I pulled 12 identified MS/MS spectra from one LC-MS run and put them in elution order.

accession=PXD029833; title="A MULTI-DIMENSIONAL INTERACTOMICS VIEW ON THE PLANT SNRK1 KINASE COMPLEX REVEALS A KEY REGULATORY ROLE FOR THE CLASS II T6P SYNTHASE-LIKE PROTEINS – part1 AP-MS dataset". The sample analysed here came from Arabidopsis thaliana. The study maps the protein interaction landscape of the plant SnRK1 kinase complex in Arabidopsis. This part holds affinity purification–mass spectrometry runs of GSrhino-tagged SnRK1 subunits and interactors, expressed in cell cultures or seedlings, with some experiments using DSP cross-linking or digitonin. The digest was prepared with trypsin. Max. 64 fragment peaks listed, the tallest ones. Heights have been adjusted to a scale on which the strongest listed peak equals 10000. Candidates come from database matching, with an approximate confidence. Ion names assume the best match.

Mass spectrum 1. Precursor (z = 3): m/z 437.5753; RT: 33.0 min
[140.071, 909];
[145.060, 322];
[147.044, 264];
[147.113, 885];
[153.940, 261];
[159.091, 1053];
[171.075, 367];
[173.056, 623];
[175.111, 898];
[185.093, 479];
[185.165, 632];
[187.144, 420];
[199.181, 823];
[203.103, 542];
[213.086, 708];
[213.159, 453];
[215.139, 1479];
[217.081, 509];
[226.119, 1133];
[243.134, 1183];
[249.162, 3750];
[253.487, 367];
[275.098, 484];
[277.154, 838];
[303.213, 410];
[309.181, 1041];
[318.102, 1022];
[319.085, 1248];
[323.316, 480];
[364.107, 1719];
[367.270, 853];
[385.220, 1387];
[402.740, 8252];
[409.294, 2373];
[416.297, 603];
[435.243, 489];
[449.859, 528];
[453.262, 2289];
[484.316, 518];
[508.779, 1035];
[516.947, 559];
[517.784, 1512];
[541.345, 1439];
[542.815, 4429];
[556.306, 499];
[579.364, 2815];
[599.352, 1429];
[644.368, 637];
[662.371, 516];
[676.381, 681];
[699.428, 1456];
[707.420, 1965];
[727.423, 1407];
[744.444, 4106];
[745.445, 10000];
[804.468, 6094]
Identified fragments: [(147.113, "y1"), (249.162, "a2"), (277.154, "b2"), (303.213, "y2"), (402.740, "y6++"), (416.297, "y3"), (453.262, "y7++"), (508.779, "y8-H2O++"), (517.784, "y8++"), (579.364, "y4"), (707.420, "y5"), (804.468, "y6")]
Best candidate: YLETPQYLRK (99%)
Modified residues: none; Chemical formula: C61H95N15O17; Mass error: +0.8 ppm; Share of listed intensity explained: 37%

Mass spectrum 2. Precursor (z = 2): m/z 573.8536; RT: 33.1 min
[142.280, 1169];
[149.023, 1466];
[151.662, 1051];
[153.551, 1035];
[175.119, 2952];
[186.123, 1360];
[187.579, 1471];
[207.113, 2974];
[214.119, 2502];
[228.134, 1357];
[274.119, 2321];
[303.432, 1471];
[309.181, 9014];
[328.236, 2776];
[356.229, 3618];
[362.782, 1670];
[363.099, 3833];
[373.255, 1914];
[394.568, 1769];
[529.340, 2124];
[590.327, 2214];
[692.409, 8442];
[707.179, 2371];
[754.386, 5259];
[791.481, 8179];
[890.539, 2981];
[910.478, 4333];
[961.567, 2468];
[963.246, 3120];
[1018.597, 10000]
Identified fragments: [(175.119, "y1"), (186.123, "b2"), (228.134, "int GAV"), (328.236, "a4"), (356.229, "b4"), (373.255, "y3"), (529.340, "y5"), (692.409, "y6"), (791.481, "y7"), (890.539, "y8"), (961.567, "y9"), (1018.597, "y10")]
Best candidate: KGAVVYGVVVR (99%)
Modified residues: none; Chemical formula: C53H91N15O13; Mass error: +0.5 ppm; Share of listed intensity explained: 50%

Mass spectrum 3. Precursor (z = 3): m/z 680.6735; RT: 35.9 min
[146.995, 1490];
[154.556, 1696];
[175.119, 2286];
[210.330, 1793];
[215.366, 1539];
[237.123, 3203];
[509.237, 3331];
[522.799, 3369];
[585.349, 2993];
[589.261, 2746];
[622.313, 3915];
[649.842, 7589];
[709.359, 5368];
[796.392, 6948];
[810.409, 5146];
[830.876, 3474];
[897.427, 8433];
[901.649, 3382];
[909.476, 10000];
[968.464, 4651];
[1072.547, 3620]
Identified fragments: [(509.237, "y5"), (622.313, "y6"), (709.359, "y7"), (796.392, "b8"), (810.409, "y8"), (897.427, "y9"), (909.476, "b9"), (968.464, "y10"), (1072.547, "b10")]
Best candidate: GVTTHTQALYASTSISSGMK (90%)
Modified residues: none; Chemical formula: C86H142N24O31S; Mass error: -0.3 ppm; Share of listed intensity explained: 59%

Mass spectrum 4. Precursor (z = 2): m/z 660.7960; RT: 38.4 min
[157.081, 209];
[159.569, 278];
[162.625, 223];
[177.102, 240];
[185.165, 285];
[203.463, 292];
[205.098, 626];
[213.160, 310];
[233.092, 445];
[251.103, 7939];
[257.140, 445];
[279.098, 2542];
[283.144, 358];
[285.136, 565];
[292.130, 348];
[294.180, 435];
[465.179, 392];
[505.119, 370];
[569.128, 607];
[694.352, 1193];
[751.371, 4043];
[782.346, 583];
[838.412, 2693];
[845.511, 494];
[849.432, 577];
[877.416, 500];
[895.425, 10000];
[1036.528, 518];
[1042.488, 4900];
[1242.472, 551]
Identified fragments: [(177.102, "int FG-CO"), (205.098, "int FG"), (251.103, "a2"), (279.098, "b2"), (292.130, "int FGS"), (465.179, "b4-H2O"), (694.352, "y6"), (751.371, "y7"), (838.412, "y8"), (877.416, "y9-H2O"), (895.425, "y9"), (1042.488, "y10")]
Best candidate: DYFGSGGYRGEI (90%)
Modified residues: none; Chemical formula: C59H81N15O20; Mass error: -0.6 ppm; Share of listed intensity explained: 82%

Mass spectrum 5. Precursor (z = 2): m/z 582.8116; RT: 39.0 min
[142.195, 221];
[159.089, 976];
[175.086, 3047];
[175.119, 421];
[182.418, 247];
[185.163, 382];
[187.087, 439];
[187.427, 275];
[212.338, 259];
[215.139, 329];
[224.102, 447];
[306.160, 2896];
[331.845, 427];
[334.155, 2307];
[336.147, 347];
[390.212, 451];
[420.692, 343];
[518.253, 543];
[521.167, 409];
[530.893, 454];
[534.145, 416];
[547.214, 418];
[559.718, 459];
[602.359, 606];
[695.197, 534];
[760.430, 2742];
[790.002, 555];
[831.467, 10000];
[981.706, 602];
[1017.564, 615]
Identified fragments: [(159.089, "imm W"), (175.119, "y1"), (306.160, "a2"), (334.155, "b2"), (390.212, "y3"), (602.359, "y5"), (760.430, "y7"), (831.467, "y8")]
Best candidate: FWAGTVISQR (99%)
Modified residues: none; Chemical formula: C54H81N15O14; Mass error: -0.1 ppm; Share of listed intensity explained: 63%

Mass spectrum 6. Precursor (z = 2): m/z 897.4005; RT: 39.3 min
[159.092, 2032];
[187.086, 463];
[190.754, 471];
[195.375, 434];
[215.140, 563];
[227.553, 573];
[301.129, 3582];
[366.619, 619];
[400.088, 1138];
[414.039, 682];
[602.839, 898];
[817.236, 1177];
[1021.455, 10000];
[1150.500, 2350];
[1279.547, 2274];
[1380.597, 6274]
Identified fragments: [(159.092, "imm W"), (215.140, "int IT"), (301.129, "b3"), (1021.455, "y8"), (1150.500, "y9"), (1279.547, "y10"), (1380.597, "y11")]
Best candidate: GGWITEEPEEESFQR (90%)
Modified residues: none; Chemical formula: C78H112N20O29; Mass error: -2.2 ppm; Share of listed intensity explained: 81%

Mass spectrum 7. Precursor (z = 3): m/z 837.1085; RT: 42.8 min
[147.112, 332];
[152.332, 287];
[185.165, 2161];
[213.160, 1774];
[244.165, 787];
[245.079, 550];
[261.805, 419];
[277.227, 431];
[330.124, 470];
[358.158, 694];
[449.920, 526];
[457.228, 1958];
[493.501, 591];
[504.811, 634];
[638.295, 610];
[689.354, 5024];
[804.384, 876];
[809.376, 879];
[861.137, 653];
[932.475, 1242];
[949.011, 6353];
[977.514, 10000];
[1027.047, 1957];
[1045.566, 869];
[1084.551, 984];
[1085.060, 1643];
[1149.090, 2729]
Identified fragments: [(185.165, "a2"), (213.160, "b2"), (245.079, "int ED"), (358.158, "int IED"), (457.228, "b4"), (689.354, "y6"), (804.384, "y7"), (932.475, "y8"), (949.011, "y17++"), (977.514, "y18++"), (1027.047, "y19++"), (1045.566, "y9"), (1084.551, "y20++"), (1085.060, "y20++ isotope"), (1149.090, "y21++")]
Best candidate: VIEDVGPGVENIELIKDPTNTTR (90%)
Modified residues: none; Chemical formula: C108H181N29O39; Mass error: -1.4 ppm; Share of listed intensity explained: 85%

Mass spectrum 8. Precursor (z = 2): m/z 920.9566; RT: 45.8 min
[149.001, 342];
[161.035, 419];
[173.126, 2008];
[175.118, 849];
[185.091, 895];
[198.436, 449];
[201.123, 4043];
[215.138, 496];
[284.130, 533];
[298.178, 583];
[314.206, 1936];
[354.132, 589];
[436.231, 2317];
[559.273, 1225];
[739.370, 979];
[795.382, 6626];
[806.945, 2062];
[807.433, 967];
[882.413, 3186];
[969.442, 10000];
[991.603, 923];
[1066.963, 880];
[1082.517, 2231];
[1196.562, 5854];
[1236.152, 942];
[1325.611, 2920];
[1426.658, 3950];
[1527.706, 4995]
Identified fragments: [(173.126, "a2"), (175.118, "y1"), (185.091, "int SP"), (201.123, "b2"), (215.138, "int IT"), (314.206, "b3"), (436.231, "y3"), (795.382, "y6"), (882.413, "y7"), (969.442, "y8"), (1082.517, "y9"), (1196.562, "y10"), (1325.611, "y11"), (1426.658, "y12"), (1527.706, "y13")]
Best candidate: SIITTENLSSPFDFNR (99%)
Modified residues: none; Chemical formula: C81H125N21O28; Mass error: -0.9 ppm; Share of listed intensity explained: 83%

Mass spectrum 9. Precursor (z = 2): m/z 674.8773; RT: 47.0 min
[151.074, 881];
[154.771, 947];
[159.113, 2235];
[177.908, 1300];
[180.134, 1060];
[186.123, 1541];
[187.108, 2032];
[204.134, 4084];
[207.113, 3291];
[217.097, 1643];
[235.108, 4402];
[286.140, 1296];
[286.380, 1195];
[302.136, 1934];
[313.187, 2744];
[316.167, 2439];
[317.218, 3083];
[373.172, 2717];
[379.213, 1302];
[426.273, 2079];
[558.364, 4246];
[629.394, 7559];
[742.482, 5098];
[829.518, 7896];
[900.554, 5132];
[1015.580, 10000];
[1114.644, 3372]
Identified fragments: [(186.123, "y2-H2O"), (187.108, "y2-NH3"), (204.134, "y2"), (207.113, "a2"), (217.097, "b2-H2O"), (235.108, "b2"), (286.140, "int VDA"), (302.136, "int SVD"), (313.187, "int LAGA"), (316.167, "b3-H2O"), (317.218, "y3"), (373.172, "int SVDA"), (558.364, "y6"), (629.394, "y7"), (742.482, "y8"), (829.518, "y9"), (900.554, "y10"), (1015.580, "y11"), (1114.644, "y12")]
Best candidate: FSVDASLAGAIIGK (99%)
Modified residues: none; Chemical formula: C61H101N15O19; Mass error: +0.2 ppm; Share of listed intensity explained: 87%

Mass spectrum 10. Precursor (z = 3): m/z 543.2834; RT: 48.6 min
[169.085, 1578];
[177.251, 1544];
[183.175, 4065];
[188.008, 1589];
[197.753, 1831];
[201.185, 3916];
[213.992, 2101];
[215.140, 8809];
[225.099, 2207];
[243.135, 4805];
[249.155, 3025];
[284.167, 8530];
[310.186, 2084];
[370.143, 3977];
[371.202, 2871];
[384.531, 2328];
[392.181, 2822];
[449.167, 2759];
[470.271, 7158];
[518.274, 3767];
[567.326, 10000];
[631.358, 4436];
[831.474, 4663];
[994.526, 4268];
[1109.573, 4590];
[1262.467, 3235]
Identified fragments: [(215.140, "a2"), (225.099, "int SH"), (243.135, "b2"), (284.167, "y2"), (371.202, "y3"), (392.181, "int LYD"), (518.274, "y4"), (631.358, "y5"), (831.474, "y7"), (994.526, "y8"), (1109.573, "y9")]
Best candidate: IELYDYSLLFSHK (99%)
Modified residues: none; Chemical formula: C78H114N16O22; Mass error: -0.6 ppm; Share of listed intensity explained: 50%

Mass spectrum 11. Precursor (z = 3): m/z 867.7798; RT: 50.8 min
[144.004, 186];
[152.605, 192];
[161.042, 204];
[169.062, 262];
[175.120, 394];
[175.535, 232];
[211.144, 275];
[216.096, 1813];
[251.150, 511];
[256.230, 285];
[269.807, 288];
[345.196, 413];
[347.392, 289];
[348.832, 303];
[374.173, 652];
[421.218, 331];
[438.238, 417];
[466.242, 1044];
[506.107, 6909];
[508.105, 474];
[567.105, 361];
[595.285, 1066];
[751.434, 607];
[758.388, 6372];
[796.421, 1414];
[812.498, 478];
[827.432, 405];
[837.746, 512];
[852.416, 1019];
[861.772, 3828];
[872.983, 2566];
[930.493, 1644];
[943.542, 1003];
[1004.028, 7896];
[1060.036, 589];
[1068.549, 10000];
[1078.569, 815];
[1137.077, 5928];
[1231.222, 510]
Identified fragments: [(175.120, "y1"), (211.144, "int PI"), (216.096, "b2"), (251.150, "int LH"), (466.242, "b4"), (595.285, "b5"), (751.434, "y14++"), (758.388, "y20+++"), (861.772, "precursor-H2O+++"), (872.983, "y16++"), (930.493, "y17++"), (943.542, "y9"), (1004.028, "y18++"), (1060.036, "y19-NH3++"), (1068.549, "y19++"), (1137.077, "y20++")]
Best candidate: TNLHEFDNEALAFRPILGSMLGR (90%)
Modified residues: none; Chemical formula: C115H181N33O34S; Mass error: +0.2 ppm; Share of listed intensity explained: 73%

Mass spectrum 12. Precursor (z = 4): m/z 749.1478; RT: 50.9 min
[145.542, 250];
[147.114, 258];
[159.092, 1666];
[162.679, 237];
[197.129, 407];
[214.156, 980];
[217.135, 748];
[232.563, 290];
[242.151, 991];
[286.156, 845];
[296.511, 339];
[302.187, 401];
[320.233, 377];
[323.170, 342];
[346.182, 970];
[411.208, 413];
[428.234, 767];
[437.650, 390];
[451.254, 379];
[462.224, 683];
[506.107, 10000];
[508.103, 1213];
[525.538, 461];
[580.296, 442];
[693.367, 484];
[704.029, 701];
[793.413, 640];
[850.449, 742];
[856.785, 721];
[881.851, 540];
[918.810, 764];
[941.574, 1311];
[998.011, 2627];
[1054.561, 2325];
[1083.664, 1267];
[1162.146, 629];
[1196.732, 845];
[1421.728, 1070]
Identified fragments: [(147.114, "y1"), (159.092, "imm W"), (214.156, "a2"), (242.151, "b2"), (346.182, "int PFT"), (411.208, "b3-NH3"), (428.234, "b3"), (462.224, "y4"), (998.011, "y18++"), (1054.561, "y19++")]
Best candidate: QLWPFTIISGTAEKPMIVVEYKGEEK (90%)
Modified residues: none; Chemical formula: C139H217N31O40S; Mass error: +0.0 ppm; Share of listed intensity explained: 30%